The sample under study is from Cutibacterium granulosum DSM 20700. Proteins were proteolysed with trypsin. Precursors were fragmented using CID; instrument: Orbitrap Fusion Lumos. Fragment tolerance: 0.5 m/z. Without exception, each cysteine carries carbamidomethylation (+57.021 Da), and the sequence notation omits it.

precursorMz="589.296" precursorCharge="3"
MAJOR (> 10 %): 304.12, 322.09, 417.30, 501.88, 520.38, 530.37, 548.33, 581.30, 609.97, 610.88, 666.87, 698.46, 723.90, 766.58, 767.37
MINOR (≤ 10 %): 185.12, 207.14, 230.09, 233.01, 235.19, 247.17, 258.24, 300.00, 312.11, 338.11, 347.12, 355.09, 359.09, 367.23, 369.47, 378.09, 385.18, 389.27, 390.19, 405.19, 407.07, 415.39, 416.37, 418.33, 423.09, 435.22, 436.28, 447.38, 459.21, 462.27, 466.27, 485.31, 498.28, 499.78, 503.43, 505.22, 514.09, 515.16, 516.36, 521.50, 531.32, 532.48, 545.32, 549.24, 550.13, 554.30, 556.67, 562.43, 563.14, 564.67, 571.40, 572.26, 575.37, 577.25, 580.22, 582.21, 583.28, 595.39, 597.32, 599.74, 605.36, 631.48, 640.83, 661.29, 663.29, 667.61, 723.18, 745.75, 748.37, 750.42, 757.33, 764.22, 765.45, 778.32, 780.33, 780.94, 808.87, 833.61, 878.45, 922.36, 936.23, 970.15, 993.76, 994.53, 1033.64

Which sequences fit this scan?
AYSLLGCRPPSYEPR
Est. probability: 99%

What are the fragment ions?
y6 = 748.37, y9++ = 581.30, y10++ = 609.97, y13++ = 766.58, b2 = 235.19, b3 = 322.09, b4 = 435.22, b5 = 548.33, b6 = 605.36, b7 = 765.45, b3-H2O = 304.12, b4-H2O = 417.30, b5-H2O = 530.37, a2 = 207.14, a5 = 520.38, parent-H2O+++ = 583.28, b4-H2O M+1 = 418.33, b5-H2O M+1 = 531.32

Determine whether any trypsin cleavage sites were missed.
None were missed.

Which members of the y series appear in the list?
y6, y9, y10 and y13.

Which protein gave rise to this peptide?
Cysteine--tRNA ligase (cysS, U1GFK1), residues 100 to 114.

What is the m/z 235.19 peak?
Peak at m/z 235.19, assigned b2: the first 2 residues (AY), charge 1+.